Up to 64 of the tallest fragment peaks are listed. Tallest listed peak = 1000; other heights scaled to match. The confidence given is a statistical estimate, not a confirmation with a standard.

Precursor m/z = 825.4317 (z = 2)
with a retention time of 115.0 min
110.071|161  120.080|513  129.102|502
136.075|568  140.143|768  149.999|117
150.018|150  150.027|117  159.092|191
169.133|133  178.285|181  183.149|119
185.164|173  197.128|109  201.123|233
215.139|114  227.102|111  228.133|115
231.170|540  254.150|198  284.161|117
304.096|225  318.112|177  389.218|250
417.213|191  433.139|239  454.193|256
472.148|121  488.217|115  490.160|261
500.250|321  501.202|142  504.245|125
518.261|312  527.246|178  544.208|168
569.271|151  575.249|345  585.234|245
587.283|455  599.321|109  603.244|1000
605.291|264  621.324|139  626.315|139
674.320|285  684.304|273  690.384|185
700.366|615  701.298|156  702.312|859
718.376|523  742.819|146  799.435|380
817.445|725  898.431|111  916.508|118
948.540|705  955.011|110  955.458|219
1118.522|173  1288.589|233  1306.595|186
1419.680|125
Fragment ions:
231.170 y2 +VL
948.540 y9
304.096 b3 +DGM
433.139 b4 +E
490.160 b5 +G
603.244 b6 +L
702.312 b7 +V
898.431 b9 +PV
955.458 b10 +G
1118.522 b11 +Y
1306.595 b13 +TS
1419.680 b14 +L
472.148 b5-18
585.234 b6-18
684.304 b7-18
1288.589 b13-18
575.249 a6
674.320 a7
254.150 int PVG
318.112 int GME
417.213 int PVGY
518.261 int PVGYT
605.291 int PVGYTS
136.075 immonium Y
Peptide: DGMEGLVPVGYTSLVL
Confidence: 0.90
Error: +6.4 ppm; Explained intensity: 45%; Bond coverage: 10 of 15; Protein: AP-4 complex accessory subunit RUSC1 (RUSC1, Q9BVN2); Protein positions: 887-902; Species: Homo sapiens; Precursor neutral mass: 1648.849 Da

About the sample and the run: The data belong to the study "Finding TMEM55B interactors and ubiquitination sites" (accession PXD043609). Organism: Homo sapiens. Digest: trypsin. Which instrument and fragmentation? Orbitrap Fusion Lumos and HCD.